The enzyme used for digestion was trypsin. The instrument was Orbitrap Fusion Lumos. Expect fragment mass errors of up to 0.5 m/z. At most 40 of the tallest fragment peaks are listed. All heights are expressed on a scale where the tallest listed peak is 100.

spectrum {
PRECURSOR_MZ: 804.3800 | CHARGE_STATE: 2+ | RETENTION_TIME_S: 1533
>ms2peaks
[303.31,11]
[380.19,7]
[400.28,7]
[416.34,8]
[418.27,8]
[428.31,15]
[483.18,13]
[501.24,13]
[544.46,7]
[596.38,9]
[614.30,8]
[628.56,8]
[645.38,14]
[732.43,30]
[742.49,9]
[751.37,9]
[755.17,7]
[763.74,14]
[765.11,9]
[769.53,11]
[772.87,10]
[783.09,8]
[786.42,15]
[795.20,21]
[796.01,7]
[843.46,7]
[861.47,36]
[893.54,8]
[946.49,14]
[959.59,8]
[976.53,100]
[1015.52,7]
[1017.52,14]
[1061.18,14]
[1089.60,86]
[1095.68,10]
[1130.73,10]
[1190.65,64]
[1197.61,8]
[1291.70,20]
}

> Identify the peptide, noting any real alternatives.
1. DSNTTLDESTQIQR (almost certain)

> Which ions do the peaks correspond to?
- y(2), 303.31
- b(4)-H2O, 400.28
- y(3), 416.34
- b(4), 418.27
- b(5)-H2O, 501.24
- y(4), 544.46
- b(6)-H2O, 614.30
- y(5), 645.38
- y(6), 732.43
- y(7)-H2O, 843.46
- y(7), 861.47
- b(9)-NH3, 946.49
- y(8), 976.53
- y(9), 1089.60
- y(10), 1190.65
- y(11), 1291.70

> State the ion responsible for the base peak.
It is y(8) at m/z 976.53: the last 8 residues (DESTQIQR), charge 1+.

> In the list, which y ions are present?
y2, y3, y4, y5, y6, y7, y8, y9, y10 and y11.

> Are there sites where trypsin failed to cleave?
No, none.

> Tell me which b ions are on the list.
b4.